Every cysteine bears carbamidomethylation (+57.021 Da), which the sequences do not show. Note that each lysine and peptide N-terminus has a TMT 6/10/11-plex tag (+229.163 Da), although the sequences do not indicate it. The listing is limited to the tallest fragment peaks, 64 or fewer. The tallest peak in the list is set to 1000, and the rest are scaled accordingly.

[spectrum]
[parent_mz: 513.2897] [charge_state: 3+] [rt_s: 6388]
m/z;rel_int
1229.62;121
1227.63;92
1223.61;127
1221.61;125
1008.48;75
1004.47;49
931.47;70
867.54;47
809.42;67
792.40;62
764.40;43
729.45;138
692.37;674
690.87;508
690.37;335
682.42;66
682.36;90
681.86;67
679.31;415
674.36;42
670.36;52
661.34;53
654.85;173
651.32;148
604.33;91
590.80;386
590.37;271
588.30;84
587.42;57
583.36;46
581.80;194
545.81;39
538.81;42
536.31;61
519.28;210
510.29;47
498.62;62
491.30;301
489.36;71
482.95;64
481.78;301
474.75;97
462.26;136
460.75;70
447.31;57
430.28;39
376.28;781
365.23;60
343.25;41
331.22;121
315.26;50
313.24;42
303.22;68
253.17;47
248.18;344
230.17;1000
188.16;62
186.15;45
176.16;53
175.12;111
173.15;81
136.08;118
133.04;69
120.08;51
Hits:
1) TMGCIRVDK: almost certain
PTMs: only the fixed ones
Chemical formula: C59[13C]8H118N16[15N]2O18S2
Theoretical neutral mass: 1536.8522 Da
Share of listed intensity explained: 46%
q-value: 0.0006
Order taken from the database: none
Assigned peaks:
230.17	tag ion
376.28	y1
679.31	b4
491.30	y2
590.37	y3
519.28	b3
581.80	b8 2+
651.32	a4
729.45	y4-NH3
462.26	b2
331.22	b1
474.75	b6 2+
604.33	y8 2+
931.47	b6-NH3
133.04	immonium C(cam)
303.22	a1
792.40	b5
365.23	y4-NH3 2+
764.40	a5
538.81	y7 2+
430.28	y5 2+

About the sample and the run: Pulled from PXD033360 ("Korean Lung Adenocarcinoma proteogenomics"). Taxon: Homo sapiens. Sample conditions: material: lung tissue; clinical group: never-smoker lung adenocarcinoma without EGFR or ALK alteration; extract: tryptic peptides, high-pH reversed-phase fraction, global proteome; fraction: 10. The digestion used trypsin. Fragmentation was carried out by HCD, with Q Exactive as the instrument.